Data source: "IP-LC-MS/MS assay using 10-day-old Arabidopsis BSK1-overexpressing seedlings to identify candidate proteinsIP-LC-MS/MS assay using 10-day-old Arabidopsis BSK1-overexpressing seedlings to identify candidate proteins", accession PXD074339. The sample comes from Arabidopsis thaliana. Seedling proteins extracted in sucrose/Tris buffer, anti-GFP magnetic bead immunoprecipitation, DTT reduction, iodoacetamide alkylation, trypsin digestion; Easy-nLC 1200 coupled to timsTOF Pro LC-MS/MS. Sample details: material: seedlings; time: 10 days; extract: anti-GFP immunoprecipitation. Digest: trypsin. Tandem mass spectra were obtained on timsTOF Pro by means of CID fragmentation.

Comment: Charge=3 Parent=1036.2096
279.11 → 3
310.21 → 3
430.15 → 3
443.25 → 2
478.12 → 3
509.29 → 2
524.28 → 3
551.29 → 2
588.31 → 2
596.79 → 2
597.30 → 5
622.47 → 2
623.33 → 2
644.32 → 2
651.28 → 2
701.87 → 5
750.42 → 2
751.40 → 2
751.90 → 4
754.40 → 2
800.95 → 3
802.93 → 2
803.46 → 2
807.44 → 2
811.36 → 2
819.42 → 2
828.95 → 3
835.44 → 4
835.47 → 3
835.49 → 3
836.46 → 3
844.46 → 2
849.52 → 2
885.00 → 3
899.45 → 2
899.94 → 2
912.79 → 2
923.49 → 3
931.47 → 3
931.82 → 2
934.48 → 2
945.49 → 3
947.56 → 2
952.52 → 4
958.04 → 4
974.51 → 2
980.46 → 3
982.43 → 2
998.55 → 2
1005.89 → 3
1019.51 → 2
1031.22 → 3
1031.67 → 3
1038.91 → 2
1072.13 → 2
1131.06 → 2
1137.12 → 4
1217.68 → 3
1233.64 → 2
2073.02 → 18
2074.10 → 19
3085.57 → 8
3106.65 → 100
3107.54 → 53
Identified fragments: y10 2+ at 509.29 | b10 2+ at 596.79 | b12 2+ at 701.87 | b13 2+ at 751.40 | b7 at 835.44 | b15 2+ at 844.46 | b17 2+ at 945.49 | y27 3+ at 952.52 | y19 2+ at 958.04 | y12 at 1217.68 | b19-NH3 at 2073.02
Candidate: GH(cam)KIENVPEMPLVVSDSAEAVEKTSAAIK
Chance of being right: 0.15
Runners-up: GHK(cam)IENVPEMPLVVSDSAEAVEKTSAAIK (confidence 0.15)
The fragments leave the site open.
Neutral mass: 3105.607 Da